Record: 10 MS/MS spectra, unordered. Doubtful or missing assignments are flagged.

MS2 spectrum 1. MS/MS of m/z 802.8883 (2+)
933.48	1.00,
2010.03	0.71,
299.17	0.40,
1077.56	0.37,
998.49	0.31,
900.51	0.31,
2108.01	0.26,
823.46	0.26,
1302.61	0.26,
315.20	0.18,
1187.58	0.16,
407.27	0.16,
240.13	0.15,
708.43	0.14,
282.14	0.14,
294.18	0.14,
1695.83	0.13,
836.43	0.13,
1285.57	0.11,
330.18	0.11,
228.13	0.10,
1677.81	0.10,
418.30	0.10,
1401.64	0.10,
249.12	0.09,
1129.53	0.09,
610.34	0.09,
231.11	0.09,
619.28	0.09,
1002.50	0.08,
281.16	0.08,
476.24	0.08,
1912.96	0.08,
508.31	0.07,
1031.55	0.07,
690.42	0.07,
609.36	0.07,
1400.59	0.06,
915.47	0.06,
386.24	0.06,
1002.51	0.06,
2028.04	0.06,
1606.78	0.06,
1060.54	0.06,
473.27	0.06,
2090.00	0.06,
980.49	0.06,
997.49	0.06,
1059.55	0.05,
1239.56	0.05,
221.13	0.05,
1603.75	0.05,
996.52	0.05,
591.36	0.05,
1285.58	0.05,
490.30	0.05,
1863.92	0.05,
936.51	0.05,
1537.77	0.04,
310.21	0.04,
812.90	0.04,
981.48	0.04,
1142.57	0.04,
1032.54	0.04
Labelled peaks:
221.13  a2
231.11  b2-H2O
249.12  b2
330.18  b3-H2O
418.30  y4
900.51  y9-H3PO4
998.49  y9
1031.55  y10-H3PO4
1129.53  y10
First choice: FTVQMPTSQS[+79.9663]PAVK[+4.0251]
Probability correct: 75%
Next best: FTVQMPTS[+79.9663]QSPAVK[+4.0251] 10%
Localization is not certain.

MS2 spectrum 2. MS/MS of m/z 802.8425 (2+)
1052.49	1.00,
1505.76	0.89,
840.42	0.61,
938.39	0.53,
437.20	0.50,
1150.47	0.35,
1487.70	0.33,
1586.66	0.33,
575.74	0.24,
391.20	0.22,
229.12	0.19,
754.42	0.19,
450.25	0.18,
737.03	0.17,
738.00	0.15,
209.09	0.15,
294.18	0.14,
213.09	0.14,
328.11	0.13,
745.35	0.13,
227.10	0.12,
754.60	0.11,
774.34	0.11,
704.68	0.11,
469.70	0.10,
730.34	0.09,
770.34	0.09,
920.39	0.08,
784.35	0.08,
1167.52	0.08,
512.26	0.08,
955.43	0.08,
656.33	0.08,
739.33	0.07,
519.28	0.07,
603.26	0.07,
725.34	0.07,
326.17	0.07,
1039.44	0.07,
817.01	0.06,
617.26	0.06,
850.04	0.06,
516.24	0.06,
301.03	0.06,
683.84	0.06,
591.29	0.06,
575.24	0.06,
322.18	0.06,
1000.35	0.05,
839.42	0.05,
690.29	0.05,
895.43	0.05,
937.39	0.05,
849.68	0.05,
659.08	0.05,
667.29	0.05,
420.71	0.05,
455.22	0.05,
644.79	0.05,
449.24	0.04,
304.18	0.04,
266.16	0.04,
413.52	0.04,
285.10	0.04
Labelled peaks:
209.09  b2-H2O
213.09  int DP
227.10  b2
229.12  int LD
266.16  y2
322.18  b3-H2O
326.17  int PLD
328.11  int DPD
420.71  y8-H3PO4 2+
437.20  b4-H2O
450.25  y4
455.22  b4
469.70  y8 2+
519.28  y5-H3PO4
575.74  y10 2+
617.26  y5
656.33  y6-H3PO4
667.29  b6
840.42  y8-H3PO4
920.39  y8-H2O
938.39  y8
955.43  y9-H3PO4
1052.49  y10-H3PO4
1150.47  y10
1167.52  y11-H3PO4
First choice: EPLDPDPSHS[+79.9663]PSDK[+4.0251]
Probability correct: 98%

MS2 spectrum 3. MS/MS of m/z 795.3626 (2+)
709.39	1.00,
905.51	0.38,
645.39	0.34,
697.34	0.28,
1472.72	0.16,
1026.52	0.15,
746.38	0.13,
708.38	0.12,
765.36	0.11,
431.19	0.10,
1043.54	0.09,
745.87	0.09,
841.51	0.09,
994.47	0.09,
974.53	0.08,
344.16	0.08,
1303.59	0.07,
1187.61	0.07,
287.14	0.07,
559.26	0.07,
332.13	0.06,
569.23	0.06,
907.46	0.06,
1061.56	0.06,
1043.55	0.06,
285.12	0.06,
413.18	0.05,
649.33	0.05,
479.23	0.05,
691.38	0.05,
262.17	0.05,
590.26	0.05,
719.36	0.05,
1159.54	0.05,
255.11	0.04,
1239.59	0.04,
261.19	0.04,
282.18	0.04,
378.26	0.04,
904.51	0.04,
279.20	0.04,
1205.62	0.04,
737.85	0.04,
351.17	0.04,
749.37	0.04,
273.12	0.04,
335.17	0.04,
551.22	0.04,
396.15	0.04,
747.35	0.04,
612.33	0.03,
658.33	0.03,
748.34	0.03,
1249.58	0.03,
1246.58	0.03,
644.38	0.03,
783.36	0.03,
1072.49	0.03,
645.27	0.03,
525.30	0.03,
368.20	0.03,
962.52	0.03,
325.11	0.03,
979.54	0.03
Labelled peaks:
255.11  int QGS-H2O
261.19  y2-H2O
262.17  y2-NH3
273.12  int QGS
279.20  y2
287.14  b3
332.13  int PSM[+15.9949]
344.16  b4
378.26  y3
413.18  b5-H2O
431.19  b5
525.30  y4
559.26  int PSM[+15.9949]VQ
612.33  y5
645.39  y6-CH4SO
691.38  y6-H2O
709.39  y6
746.38  parent-H3PO4 2+
783.36  b9-H3PO4
841.51  y8-CH4SO
905.51  y8
974.53  y9-H3PO4
1061.56  y10-H3PO4
1072.49  y9
1159.54  y10
1205.62  y12-H3PO4
1239.59  y12-CH4SO
1246.58  y11
1303.59  y12
First choice: SAQGSSS[+79.9663]PVPSM[+15.9949]VQK[+4.0251]
Probability correct: 98%

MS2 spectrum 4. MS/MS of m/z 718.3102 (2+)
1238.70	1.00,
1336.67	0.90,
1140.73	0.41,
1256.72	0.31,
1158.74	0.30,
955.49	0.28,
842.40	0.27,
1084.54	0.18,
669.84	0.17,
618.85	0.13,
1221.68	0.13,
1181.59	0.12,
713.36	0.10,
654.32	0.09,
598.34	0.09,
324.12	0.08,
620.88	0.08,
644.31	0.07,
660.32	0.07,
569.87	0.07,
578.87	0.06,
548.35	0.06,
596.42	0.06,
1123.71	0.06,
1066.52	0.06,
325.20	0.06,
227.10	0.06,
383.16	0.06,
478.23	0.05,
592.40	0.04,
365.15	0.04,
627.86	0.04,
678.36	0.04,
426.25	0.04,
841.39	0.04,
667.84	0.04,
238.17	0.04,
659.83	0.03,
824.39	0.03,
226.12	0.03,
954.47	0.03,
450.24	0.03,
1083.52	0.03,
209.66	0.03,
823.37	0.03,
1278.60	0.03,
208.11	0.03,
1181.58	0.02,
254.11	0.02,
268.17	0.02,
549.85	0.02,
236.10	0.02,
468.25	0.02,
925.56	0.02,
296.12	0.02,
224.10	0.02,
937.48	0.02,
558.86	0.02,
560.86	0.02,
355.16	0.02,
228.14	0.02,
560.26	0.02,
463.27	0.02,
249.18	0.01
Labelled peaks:
238.17  y2
254.11  b3-H3PO4
325.20  y3
383.16  b4-H3PO4
426.25  y4
598.34  y6
713.36  y7
824.39  y8-H2O
842.40  y8
937.48  y9-H2O
955.49  y9
1066.52  y10-H2O
1084.54  y10
1181.58  y11
First choice: SS[+79.9663]PELEDTATSSK[+4.0251]
Probability correct: 60%
Next best: S[+79.9663]SPELEDTATSSK[+4.0251] 40%
Localization is not certain.

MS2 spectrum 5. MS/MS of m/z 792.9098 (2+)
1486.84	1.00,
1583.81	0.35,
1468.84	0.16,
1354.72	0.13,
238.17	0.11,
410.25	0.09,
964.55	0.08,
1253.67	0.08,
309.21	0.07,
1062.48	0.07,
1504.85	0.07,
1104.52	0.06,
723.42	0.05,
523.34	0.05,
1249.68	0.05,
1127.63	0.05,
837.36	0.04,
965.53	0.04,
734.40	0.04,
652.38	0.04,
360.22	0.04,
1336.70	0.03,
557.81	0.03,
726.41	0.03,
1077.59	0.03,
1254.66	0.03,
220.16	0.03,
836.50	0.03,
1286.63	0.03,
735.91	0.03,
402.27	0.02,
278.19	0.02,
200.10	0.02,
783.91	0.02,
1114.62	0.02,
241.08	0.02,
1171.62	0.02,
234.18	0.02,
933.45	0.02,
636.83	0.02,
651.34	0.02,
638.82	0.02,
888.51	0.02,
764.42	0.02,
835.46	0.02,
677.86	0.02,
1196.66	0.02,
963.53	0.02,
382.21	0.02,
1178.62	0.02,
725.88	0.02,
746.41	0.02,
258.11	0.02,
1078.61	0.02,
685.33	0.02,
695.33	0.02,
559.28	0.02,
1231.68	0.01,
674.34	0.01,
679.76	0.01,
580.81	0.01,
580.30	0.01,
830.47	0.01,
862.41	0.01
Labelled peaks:
220.16  y2-H2O
234.18  b2
238.17  y2
309.21  y3
360.22  b4-H3PO4
410.25  y4
523.34  y5
580.30  b6-H3PO4
638.82  b12 2+
651.34  b7-H3PO4
652.38  y6
674.34  b13 2+
677.86  y14-H3PO4 2+
723.42  y7
764.42  b8-H3PO4
783.91  parent-H2O 2+
835.46  b9-H3PO4
836.50  y8
862.41  b8
933.45  b9
964.55  y10
1062.48  b10
1077.59  b11-H3PO4
1127.63  y11
1178.62  b12-H3PO4
1196.66  y12-H3PO4
1249.68  b13-H3PO4
1253.67  y13-H3PO4
1336.70  b14-H3PO4
1354.72  y14-H3PO4
First choice: K[+4.0251]TGS[+79.9663]YGALAEITASK[+4.0251]
Probability correct: 99%

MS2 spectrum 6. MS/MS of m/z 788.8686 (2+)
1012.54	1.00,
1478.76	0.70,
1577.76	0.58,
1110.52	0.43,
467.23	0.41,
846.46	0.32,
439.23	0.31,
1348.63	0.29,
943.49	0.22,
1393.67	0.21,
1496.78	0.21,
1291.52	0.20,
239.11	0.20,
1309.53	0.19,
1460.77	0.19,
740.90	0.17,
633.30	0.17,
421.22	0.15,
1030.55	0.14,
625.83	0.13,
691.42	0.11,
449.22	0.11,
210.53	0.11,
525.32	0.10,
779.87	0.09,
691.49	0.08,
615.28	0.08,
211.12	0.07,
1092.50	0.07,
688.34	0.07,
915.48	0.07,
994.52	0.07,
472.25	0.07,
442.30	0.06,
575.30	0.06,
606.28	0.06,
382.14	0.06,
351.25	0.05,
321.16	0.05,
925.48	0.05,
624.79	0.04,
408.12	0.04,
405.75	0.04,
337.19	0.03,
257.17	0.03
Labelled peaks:
211.12  int TH-CO
239.11  int TH
351.25  y3
439.23  a4
449.22  b4-H2O
467.23  b4
525.32  y5
575.30  y11-H3PO4 2+
615.28  b12-H3PO4 2+
625.83  y12-H3PO4 2+
633.30  b6-H3PO4
779.87  parent-H2O 2+
846.46  y8
915.48  y9-H3PO4
1012.54  y10-H3PO4
1092.50  y10-H2O
1110.52  y10
1309.53  b12-H2O
1348.63  y12
First choice: IDTHPS[+79.9663]PSHSSTVK[+4.0251]
Probability correct: 98%

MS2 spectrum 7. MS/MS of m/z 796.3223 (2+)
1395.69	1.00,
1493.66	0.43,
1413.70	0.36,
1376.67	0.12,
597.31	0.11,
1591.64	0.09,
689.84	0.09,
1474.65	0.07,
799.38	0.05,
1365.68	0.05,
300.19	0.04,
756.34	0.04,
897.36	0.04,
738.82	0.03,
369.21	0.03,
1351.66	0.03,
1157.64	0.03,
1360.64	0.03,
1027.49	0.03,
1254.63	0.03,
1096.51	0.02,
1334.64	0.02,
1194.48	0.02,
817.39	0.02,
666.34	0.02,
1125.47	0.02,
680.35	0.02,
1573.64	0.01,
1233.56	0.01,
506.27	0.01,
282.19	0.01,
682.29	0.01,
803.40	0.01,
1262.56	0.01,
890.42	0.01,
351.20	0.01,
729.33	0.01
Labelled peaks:
282.19  y2
300.19  b2
369.21  y3
506.27  b4-H3PO4
597.31  y5
666.34  y6-H3PO4
803.40  y7-H3PO4
890.42  y8-H3PO4
897.36  b7-H3PO4
1027.49  y9-H3PO4
1125.47  y9
1194.48  y10-H3PO4
1591.64  parent
First choice: R[+6.0201]HS[+79.9663]HSHS[+79.9663]PMSTR[+6.0201]
Probability correct: 80%
Next best: R[+6.0201]HS[+79.9663]HSHSPMS[+79.9663]TR[+6.0201] 5%
Localization is not certain.

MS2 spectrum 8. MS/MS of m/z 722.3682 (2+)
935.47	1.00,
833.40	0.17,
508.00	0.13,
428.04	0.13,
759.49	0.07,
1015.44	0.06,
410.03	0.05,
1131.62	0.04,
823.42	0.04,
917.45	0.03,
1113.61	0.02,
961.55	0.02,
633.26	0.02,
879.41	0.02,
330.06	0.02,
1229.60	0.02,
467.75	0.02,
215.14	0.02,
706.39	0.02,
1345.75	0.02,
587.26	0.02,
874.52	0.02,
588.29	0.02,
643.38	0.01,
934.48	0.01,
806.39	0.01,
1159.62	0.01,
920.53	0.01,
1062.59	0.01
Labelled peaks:
215.14  b2
759.49  y7
874.52  y8
961.55  y9
1062.59  y10
1131.62  y11-H3PO4
1229.60  y11
First choice: TIS[+79.9663]TSDPAEVLVK[+4.0251]
Probability correct: 85%

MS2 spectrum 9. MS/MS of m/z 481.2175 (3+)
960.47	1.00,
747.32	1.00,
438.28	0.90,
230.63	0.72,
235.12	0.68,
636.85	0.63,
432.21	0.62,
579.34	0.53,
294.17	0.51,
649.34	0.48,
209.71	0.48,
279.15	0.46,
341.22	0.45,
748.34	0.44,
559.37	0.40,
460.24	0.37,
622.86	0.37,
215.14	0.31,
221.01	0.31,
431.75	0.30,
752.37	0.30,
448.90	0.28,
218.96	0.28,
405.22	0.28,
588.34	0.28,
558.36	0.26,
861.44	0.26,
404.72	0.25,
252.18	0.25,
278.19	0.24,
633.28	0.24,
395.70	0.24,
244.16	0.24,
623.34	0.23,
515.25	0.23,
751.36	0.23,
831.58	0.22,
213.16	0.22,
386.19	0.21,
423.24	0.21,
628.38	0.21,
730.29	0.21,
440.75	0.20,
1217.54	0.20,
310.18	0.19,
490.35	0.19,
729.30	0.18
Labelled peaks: none
First choice: unassigned

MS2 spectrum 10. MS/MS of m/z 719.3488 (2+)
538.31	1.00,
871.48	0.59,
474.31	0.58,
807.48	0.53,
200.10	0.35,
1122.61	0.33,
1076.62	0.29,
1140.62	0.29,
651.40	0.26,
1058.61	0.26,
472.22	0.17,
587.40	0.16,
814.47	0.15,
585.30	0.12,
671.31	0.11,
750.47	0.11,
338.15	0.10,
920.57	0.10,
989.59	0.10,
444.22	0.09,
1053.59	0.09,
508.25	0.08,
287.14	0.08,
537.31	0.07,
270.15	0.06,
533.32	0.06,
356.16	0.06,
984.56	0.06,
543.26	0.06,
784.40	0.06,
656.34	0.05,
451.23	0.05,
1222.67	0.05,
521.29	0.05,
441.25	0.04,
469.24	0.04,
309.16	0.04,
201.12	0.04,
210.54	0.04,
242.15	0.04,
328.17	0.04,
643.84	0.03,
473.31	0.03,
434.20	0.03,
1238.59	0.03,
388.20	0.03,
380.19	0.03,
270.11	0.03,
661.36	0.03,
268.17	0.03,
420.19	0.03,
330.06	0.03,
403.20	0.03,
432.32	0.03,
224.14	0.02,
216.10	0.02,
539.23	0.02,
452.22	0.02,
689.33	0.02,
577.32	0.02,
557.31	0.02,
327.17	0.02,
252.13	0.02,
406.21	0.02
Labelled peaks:
200.10  b2
216.10  int QS
270.11  b3-NH3
287.14  b3
328.17  y2
356.16  b4-H3PO4
441.25  y3
469.24  b5-H3PO4
474.31  y4-CH4SO
521.29  y4-NH3
538.31  y4
587.40  y5-CH4SO
651.40  y5
689.33  b7-H3PO4
750.47  y6-CH4SO
807.48  y7-CH4SO
814.47  y6
871.48  y7
920.57  y8-CH4SO
984.56  y8
1053.59  y9-H3PO4
1140.62  y10-H3PO4
1238.59  y10
First choice: AQSS[+79.9663]LGYIPLM[+15.9949]R[+6.0201]
Probability correct: 95%

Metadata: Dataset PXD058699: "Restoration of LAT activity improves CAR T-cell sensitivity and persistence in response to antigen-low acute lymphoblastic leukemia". The sample originates from Homo sapiens. The study asks why CD22BBz CAR T-cells respond poorly to antigen-low leukemia, using SILAC phosphoproteomics. CD22BBz CAR Jurkat cells were co-incubated for 15 minutes with NALM6 cells expressing wild-type or low CD22. Heavy and light CAR-Jurkat cells were mixed per replicate, with label-flip in two of four replicates. Proteolytic enzyme: trypsin. MS used: Q Exactive HF-X. Peaks come from MaxQuant's processed lists, in which most multiply charged fragments are given as 1+.